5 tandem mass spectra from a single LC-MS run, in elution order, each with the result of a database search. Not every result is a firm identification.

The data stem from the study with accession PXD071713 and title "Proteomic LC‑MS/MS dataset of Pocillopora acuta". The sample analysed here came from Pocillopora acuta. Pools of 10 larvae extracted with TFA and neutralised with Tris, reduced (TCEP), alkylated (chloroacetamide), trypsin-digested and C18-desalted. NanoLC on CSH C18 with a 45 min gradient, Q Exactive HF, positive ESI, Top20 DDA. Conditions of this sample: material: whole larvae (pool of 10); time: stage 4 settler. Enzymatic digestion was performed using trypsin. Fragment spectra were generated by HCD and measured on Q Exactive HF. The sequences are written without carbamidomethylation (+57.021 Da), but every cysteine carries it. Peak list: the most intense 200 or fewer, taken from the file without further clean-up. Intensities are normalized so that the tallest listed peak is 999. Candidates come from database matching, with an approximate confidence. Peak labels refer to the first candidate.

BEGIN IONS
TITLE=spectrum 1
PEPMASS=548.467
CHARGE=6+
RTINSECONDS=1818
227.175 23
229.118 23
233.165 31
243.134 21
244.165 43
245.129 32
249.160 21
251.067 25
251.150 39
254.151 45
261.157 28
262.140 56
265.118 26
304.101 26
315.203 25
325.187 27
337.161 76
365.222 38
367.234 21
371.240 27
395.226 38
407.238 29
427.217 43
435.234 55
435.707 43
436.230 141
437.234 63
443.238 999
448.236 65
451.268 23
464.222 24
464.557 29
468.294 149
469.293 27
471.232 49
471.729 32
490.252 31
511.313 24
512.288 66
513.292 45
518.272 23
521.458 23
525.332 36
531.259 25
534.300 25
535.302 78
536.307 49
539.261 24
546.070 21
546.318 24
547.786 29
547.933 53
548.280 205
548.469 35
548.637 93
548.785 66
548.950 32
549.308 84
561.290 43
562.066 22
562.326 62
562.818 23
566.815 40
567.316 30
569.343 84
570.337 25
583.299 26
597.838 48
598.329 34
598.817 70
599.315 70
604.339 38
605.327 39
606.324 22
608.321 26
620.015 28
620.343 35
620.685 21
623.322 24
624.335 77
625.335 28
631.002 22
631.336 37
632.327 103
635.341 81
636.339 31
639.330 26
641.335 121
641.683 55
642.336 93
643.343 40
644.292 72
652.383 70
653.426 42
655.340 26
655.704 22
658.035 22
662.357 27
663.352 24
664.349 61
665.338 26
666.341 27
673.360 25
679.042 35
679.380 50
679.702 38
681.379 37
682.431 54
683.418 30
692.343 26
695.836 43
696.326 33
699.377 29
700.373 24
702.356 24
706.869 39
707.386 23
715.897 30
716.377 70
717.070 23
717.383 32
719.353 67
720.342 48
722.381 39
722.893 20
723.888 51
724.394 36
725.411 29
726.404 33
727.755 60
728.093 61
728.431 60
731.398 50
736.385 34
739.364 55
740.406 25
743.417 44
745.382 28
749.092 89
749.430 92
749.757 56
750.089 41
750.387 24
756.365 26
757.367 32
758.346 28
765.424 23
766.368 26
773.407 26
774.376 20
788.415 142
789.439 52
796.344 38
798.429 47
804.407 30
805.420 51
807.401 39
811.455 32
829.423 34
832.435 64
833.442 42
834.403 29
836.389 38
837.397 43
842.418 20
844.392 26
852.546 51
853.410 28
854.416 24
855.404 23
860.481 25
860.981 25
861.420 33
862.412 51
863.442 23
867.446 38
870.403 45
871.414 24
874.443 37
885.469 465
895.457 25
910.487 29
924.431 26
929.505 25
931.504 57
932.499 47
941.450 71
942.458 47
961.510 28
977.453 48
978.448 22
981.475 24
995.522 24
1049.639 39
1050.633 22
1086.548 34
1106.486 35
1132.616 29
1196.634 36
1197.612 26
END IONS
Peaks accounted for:
* 371.240 = y3 +PVR
* 468.294 = y4 +P
* 569.343 = y5 +T
* 716.377 = y6 +M(+15.99)
* 427.217 = y7(2+) +H
* 1196.634 = y10 +PFV
* 598.817 = y10(2+)
* 961.510 = y16(2+)
* 679.042 = y17(3+) +L
* 749.092 = y19(3+) +PL
* 534.300 = b5
* 811.455 = b22(3+)
* 451.268 = y4-NH3
* 652.383 = y6-CH4SO
* 789.439 = y7-CH4SO
* 395.226 = y7-CH4SO(2+)
* 566.815 = y10-CH4SO(2+)
* 736.385 = b7-H2O
* 673.360 = b13-H2O(2+)
* 469.293 = y4 isotope
* 535.302 = b5 isotope
* 536.307 = b5 2nd isotope
* 567.316 = y10-CH4SO(2+) isotope
* 599.315 = y10(2+) isotope
* 679.380 = y17(3+) isotope
* 717.383 = y6 isotope
* 749.430 = y19(3+) isotope
Peptide call: VPSLHYGTNAPLLHVRPHVPFVHM(+15.99)TPPVR selected as M+1, moderate, 65%; or VPSLHYGTN(+0.98)APLLHVRPHVPFVHM(+15.99)TPPVR, very weak, 5%

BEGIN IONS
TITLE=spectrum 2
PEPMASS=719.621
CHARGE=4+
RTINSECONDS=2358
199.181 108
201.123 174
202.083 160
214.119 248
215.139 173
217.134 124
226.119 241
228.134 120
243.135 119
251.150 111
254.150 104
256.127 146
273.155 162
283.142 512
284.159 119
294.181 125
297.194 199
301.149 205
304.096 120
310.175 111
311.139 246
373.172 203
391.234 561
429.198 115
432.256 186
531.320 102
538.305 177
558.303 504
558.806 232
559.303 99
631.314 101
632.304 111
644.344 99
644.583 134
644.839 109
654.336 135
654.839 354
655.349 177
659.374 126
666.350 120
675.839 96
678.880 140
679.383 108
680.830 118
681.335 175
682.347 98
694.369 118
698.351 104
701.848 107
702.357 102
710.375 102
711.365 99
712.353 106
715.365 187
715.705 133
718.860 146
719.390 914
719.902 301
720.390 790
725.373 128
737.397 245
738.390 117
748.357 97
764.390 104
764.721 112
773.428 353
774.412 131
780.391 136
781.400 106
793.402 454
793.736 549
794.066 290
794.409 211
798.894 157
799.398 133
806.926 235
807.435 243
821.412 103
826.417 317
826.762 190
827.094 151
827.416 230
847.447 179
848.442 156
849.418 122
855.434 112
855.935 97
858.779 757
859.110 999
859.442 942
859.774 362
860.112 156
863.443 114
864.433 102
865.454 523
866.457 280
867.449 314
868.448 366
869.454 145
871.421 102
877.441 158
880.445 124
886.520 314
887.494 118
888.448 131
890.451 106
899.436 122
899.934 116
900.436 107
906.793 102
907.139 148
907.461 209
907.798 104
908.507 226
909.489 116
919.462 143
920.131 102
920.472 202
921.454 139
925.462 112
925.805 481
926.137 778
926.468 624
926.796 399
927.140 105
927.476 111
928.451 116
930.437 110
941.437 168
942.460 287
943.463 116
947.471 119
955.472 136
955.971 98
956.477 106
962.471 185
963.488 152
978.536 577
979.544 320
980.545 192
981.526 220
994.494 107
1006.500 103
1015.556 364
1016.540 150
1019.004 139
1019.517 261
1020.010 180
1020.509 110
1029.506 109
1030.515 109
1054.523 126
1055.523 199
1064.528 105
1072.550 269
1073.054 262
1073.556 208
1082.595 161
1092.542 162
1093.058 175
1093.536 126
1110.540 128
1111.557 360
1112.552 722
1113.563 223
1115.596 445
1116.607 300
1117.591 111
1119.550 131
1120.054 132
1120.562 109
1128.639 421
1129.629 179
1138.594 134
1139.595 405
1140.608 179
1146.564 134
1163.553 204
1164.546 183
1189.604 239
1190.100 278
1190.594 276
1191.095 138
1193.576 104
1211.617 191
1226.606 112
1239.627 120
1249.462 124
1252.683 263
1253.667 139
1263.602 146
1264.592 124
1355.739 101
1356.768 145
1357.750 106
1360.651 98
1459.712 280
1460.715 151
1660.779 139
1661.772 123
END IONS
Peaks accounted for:
* 294.181 = y2 +FK
* 391.234 = y3 +P
* 538.305 = y4 +F
* 666.350 = y5 +Q
* 737.397 = y6 +A
* 865.454 = y7 +Q
* 978.536 = y8 +I
* 1115.596 = y9 +H
* 558.303 = y9(2+)
* 806.926 = y14(2+)
* 864.433 = y15(2+) +D
* 1072.550 = y18(2+) +PYR
* 715.365 = y18(3+)
* 764.390 = y19(3+) +F
* 1189.604 = y20(2+) +S
* 793.402 = y20(3+)
* 826.417 = y21(3+) +V
* 858.779 = y22(3+) +P
* 906.793 = y24(3+) +GS
* 925.805 = y25(3+) +G
* 214.119 = b3 +VGG
* 301.149 = b4 +S
* 1660.779 = b16
* 880.445 = b17(2+) +V
* 855.434 = y15-H2O(2+)
* 283.142 = b4-H2O
* 871.421 = b17-H2O(2+)
* 273.155 = a4
* 202.083 = int(GGS)
* 284.159 = int(SPV)
* 558.806 = y9(2+) isotope
* 559.303 = y9(2+) 2nd isotope
* 715.705 = y18(3+) isotope
* 764.721 = y19(3+) isotope
* 793.736 = y20(3+) isotope
* 794.066 = y20(3+) 2nd isotope
* 807.435 = y14(2+) isotope
* 855.935 = y15-H2O(2+) isotope
* 859.110 = y22(3+) isotope
* 859.442 = y22(3+) 2nd isotope
* 859.774 = y22(3+) 3rd isotope
* 866.457 = y7 isotope
* 926.137 = y25(3+) isotope
* 926.468 = y25(3+) 2nd isotope
* 926.796 = y25(3+) 3rd isotope
* 979.544 = y8 isotope
* 980.545 = y8 2nd isotope
* 1073.054 = y18(2+) isotope
* 1073.556 = y18(2+) 2nd isotope
* 1116.607 = y9 isotope
* 1190.100 = y20(2+) isotope
* 1190.594 = y20(2+) 2nd isotope
* 1191.095 = y20(2+) 3rd isotope
* 1661.772 = b16 isotope
Peptide call: VGGSPVSFPYRDPTEAVHIQAQFPFK selected as M+1, very strong, 99%

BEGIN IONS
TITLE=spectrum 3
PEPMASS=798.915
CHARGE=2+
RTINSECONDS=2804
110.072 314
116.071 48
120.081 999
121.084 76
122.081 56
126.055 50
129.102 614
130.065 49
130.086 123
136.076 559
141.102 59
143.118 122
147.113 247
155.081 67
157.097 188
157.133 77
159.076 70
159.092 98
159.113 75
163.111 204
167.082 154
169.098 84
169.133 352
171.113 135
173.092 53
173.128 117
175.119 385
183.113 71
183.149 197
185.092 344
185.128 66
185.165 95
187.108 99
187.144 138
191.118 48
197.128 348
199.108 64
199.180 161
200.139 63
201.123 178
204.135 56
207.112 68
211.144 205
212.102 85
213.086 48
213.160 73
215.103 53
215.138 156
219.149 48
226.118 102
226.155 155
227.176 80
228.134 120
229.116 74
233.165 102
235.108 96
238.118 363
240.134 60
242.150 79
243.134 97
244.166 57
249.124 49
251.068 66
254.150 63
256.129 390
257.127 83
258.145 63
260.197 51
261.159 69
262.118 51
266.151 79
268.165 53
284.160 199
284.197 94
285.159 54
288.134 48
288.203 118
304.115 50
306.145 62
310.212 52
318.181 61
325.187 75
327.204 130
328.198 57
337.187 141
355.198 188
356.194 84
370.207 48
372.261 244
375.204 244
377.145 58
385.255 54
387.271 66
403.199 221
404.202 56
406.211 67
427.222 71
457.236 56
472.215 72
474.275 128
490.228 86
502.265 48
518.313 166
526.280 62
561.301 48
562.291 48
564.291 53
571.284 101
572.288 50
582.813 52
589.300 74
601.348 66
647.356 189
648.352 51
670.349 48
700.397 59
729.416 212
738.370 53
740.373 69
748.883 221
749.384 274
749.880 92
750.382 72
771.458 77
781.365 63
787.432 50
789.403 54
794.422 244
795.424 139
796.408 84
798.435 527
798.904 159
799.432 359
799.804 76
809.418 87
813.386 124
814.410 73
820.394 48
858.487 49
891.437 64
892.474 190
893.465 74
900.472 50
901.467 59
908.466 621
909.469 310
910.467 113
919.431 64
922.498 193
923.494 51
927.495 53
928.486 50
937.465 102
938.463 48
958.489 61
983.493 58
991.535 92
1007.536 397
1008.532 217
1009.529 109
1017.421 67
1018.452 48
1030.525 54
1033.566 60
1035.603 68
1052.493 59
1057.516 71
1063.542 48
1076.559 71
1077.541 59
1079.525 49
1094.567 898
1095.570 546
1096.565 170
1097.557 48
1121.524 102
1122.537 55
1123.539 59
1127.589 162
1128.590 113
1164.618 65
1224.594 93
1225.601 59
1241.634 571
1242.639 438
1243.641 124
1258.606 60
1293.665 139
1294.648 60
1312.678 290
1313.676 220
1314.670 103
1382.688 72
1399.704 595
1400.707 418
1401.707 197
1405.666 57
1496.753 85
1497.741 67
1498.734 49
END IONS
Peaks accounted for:
* 175.119 = y1 +R
* 288.203 = y2 +L
* 387.271 = y3 +V
* 518.313 = y4 +M
* 647.356 = y5 +E
* 794.422 = y6 +F
* 908.466 = y7 +N
* 1007.536 = y8 +V
* 1094.567 = y9 +S
* 1241.634 = y10 +F
* 1312.678 = y11 +A
* 1399.704 = y12 +S
* 1496.753 = y13 +P
* 748.883 = y13(2+)
* 197.128 = b2 +VP
* 284.160 = b3 +S
* 355.198 = b4 +A
* 502.265 = b5 +F
* 589.300 = b6 +S
* 891.437 = y7-NH3
* 1076.559 = y9-H2O
* 1077.541 = y9-NH3
* 1382.688 = y12-NH3
* 740.373 = y13-NH3(2+)
* 266.151 = b3-H2O
* 337.187 = b4-H2O
* 571.284 = b6-H2O
* 670.349 = b7-H2O
* 169.133 = a2
* 327.204 = a4
* 561.301 = a6
* 157.097 = int(PS-CO)
* 159.076 = int(SA)
* 159.113 = int(SV-CO)
* 167.082 = int(PS-H2O)
* 169.098 = int(SV-H2O)
* 185.092 = int(PS)
* 185.165 = int(VL-CO)
* 187.108 = int(SV)
* 207.112 = int(FS-CO)
* 213.160 = int(VL)
* 235.108 = int(FS)
* 238.118 = int(PSA-H2O)
* 256.129 = int(PSA)
* 262.118 = int(NF)
* 288.134 = int(SAF-H2O)
* 306.145 = int(SAF)
* 403.199 = int(PSAF)
* 490.228 = int(VNFE)
* 120.081 = F immonium
* 121.084 = F immonium isotope
* 404.202 = int(PSAF) isotope
* 572.288 = b6-H2O isotope
* 749.384 = y13(2+) isotope
* 749.880 = y13(2+) 2nd isotope
* 750.382 = y13(2+) 3rd isotope
* 795.424 = y6 isotope
* 909.469 = y7 isotope
* 910.467 = y7 2nd isotope
* 1008.532 = y8 isotope
* 1009.529 = y8 2nd isotope
* 1095.570 = y9 isotope
* 1096.565 = y9 2nd isotope
* 1242.639 = y10 isotope
* 1243.641 = y10 2nd isotope
* 1313.676 = y11 isotope
* 1314.670 = y11 2nd isotope
* 1400.707 = y12 isotope
* 1401.707 = y12 2nd isotope
Peptide call: VPSAFSVNFEMVLR selected as M+1, very strong, 99%

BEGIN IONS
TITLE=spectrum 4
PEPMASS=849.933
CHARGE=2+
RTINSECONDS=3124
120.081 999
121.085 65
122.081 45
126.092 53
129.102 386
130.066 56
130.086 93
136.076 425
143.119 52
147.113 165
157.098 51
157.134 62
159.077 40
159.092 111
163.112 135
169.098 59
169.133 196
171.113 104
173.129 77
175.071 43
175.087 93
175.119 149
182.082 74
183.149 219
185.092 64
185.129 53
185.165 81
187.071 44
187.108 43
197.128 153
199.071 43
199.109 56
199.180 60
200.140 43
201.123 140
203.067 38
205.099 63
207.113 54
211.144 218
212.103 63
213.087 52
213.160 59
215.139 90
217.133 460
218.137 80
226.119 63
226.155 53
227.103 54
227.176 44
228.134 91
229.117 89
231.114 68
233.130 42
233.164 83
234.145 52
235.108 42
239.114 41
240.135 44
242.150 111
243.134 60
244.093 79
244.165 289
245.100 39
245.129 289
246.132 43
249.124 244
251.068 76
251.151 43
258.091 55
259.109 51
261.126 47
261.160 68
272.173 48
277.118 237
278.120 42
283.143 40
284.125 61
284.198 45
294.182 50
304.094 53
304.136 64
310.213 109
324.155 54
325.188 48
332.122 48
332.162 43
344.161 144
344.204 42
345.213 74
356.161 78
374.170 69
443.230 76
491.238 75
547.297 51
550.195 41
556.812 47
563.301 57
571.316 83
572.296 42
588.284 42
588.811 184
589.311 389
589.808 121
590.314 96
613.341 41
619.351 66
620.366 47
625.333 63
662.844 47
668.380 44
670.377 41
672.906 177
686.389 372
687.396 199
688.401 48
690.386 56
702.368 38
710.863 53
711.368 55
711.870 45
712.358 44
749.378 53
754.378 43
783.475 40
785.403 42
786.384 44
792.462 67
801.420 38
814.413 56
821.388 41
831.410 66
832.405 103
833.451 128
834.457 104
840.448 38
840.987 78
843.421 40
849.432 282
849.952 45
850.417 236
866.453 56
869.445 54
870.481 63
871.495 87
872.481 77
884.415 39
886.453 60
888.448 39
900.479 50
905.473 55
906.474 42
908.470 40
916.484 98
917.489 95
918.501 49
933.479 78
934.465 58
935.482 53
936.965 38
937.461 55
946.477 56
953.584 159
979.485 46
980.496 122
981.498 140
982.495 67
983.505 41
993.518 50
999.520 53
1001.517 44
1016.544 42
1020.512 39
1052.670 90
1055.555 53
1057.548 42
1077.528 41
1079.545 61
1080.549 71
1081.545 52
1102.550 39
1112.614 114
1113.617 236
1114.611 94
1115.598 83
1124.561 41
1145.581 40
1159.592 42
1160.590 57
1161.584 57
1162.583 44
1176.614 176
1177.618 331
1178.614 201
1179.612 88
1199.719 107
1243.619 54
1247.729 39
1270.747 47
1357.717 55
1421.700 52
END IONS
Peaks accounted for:
* 147.113 = y1 +K
* 244.165 = y2 +P
* 345.213 = y3 +T
* 686.389 = y6 +PPF
* 833.451 = y7 +F
* 980.496 = y8 +M(+15.99)
* 1079.545 = y9 +V
* 1176.614 = y10 +P
* 588.811 = y10(2+)
* 710.863 = y12(2+) +PF
* 277.118 = b2 +EF
* 374.170 = b3 +P
* 129.102 = y1-H2O
* 130.086 = y1-NH3
* 226.155 = y2-H2O
* 571.316 = y5-H2O
* 668.380 = y6-H2O
* 1112.614 = y10-CH4SO
* 1159.592 = y10-NH3
* 556.812 = y10-CH4SO(2+)
* 702.368 = y12-NH3(2+)
* 259.109 = b2-H2O
* 356.161 = b3-H2O
* 249.124 = a2
* 344.161 = int(PVM(+15.99))
* 443.230 = int(PPFT)
* 588.284 = int(PFPVM(+15.99))
* 120.081 = F immonium
* 121.085 = F immonium isotope
* 278.120 = b2 isotope
* 589.311 = y10(2+) isotope
* 589.808 = y10(2+) 2nd isotope
* 590.314 = y10(2+) 3rd isotope
* 687.396 = y6 isotope
* 688.401 = y6 2nd isotope
* 711.368 = y12(2+) isotope
* 711.870 = y12(2+) 2nd isotope
* 834.457 = y7 isotope
* 981.498 = y8 isotope
* 982.495 = y8 2nd isotope
* 983.505 = y8 3rd isotope
* 1080.549 = y9 isotope
* 1081.545 = y9 2nd isotope
* 1113.617 = y10-CH4SO isotope
* 1114.611 = y10-CH4SO 2nd isotope
* 1160.590 = y10-NH3 isotope
* 1161.584 = y10-NH3 2nd isotope
* 1162.583 = y10-NH3 3rd isotope
* 1177.618 = y10 isotope
* 1178.614 = y10 2nd isotope
* 1179.612 = y10 3rd isotope
Peptide call: EFPFPVM(+15.99)FPPFTPK selected as M+2, very strong, 99%

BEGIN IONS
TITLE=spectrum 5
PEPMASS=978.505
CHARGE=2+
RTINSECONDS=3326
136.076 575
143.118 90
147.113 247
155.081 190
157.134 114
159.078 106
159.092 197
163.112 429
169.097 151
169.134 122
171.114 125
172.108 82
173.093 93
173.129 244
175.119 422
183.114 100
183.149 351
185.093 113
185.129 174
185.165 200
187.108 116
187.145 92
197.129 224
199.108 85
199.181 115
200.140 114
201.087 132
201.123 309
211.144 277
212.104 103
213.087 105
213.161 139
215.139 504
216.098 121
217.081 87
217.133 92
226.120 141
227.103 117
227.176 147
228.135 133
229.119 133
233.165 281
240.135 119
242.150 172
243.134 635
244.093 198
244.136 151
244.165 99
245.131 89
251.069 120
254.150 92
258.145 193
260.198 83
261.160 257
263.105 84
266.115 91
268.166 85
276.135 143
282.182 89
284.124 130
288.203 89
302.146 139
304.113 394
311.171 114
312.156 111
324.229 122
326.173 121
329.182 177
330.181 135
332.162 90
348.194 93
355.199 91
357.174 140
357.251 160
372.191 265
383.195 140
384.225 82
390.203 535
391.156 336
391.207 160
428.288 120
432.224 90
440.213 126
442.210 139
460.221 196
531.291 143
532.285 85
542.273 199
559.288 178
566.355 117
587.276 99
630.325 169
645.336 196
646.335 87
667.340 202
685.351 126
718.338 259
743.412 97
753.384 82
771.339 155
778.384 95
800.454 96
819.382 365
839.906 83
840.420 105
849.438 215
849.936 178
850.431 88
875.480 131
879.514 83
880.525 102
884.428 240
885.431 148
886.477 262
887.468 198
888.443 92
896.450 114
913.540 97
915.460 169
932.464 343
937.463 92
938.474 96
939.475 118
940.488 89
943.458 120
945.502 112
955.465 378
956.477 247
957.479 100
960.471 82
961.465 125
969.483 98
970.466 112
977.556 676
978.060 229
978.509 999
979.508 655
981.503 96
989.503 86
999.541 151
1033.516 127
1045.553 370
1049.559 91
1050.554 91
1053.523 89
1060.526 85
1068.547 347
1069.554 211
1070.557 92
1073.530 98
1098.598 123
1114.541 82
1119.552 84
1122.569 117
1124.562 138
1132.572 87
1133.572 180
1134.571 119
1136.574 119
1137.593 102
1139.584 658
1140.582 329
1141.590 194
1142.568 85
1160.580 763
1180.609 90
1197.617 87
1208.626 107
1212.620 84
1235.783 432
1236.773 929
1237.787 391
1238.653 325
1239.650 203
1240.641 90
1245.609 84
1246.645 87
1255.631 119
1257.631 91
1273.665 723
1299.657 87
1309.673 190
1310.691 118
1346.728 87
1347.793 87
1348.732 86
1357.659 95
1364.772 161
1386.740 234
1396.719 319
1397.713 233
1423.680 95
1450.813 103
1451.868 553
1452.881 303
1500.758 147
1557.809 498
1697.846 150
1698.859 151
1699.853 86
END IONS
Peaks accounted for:
* 175.119 = y1 +R
* 542.273 = y4 +FGY
* 771.339 = y6 +ND
* 884.428 = y7 +L
* 955.465 = y8 +A
* 1068.547 = y9 +L
* 1139.584 = y10 +A
* 1238.653 = y11 +V
* 1396.719 = y13 +SA
* 1697.846 = y16 +PGF
* 849.438 = y16(2+)
* 258.145 = b3 +SGI
* 355.199 = b4 +P
* 559.288 = b6 +GF
* 887.468 = b10
* 937.463 = y8-H2O
* 1122.569 = y10-NH3
* 240.135 = b3-H2O
* 531.291 = a6
* 969.483 = prec-NH3(2+)
* 242.150 = int(AVA)
* 268.166 = int(GIP)
* 329.182 = int(SAVA)
* 460.221 = int(PGFSA)
* 136.076 = Y immonium
* 849.936 = y16(2+) isotope
* 850.431 = y16(2+) 2nd isotope
* 885.431 = y7 isotope
* 938.474 = y8-H2O isotope
* 956.477 = y8 isotope
* 957.479 = y8 2nd isotope
* 1069.554 = y9 isotope
* 1070.557 = y9 2nd isotope
* 1140.582 = y10 isotope
* 1141.590 = y10 2nd isotope
* 1239.650 = y11 isotope
* 1397.713 = y13 isotope
* 1698.859 = y16 isotope
* 1699.853 = y16 2nd isotope
Peptide call: SGIPGFSAVALALNDFGYR selected as M+1, very strong, 99%